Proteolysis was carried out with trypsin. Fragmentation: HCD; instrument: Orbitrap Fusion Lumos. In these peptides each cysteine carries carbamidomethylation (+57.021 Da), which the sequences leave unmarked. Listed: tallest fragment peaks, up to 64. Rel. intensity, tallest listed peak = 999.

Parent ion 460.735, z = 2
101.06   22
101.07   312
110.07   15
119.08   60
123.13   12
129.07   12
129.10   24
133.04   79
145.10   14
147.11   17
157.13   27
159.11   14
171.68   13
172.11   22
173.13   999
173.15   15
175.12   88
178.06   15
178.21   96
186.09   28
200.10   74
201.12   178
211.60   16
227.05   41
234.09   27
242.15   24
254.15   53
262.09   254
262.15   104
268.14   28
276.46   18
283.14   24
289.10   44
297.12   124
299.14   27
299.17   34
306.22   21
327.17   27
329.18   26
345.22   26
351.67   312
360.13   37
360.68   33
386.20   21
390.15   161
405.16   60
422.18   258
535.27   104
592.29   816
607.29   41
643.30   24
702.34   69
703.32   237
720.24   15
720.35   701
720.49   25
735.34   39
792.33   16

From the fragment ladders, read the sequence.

The precursor, m/z 460.735 with charge state 2+, has neutral mass 919.455 Da.

y series, reading in from the C-terminus, initial value water plus a proton (19.018):
y1 175.12: +156.10 = R
y2 262.15: +87.03 = S
y3 422.18: +160.03 = C(+57.02)
y4 535.27: +113.09 = L/I
y5 592.29: +57.02 = G
y6 720.35: +128.06 = Q
MH+ minus the last y ion: 200.11 = possibly L/I + S, or T + V (order not shown)

b series, read from the N-terminus, starting from a proton (1.007):
b2 201.12: +200.11 = possibly L/I + S, or T + V (order not shown)
b3 329.18: +128.06 = Q

From these steps alone: [200.11 Da]QGLCSR. Read L as L or I.

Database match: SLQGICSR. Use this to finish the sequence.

SL weighs 200.116, for the gap of 200.11.
Whole peptide: calculated 919.455 Da, measured 919.455.

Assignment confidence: almost certain
Fragment annotation: 175.12 -> y1 | 262.15 -> y2 | 422.18 -> y3 | 535.27 -> y4 | 268.14 -> y4 2+ | 592.29 -> y5 | 720.35 -> y6 | 360.68 -> y6 2+ | 201.12 -> b2 | 329.18 -> b3 | 405.16 -> y3-NH3 | 702.34 -> y6-H2O | 703.32 -> y6-NH3 | 351.67 -> y6-H2O 2+ | 173.13 -> a2 | 186.09 -> int QG | 242.15 -> int LQ | 299.17 -> int LQG | 101.07 -> immonium Q | 133.04 -> immonium C(cam)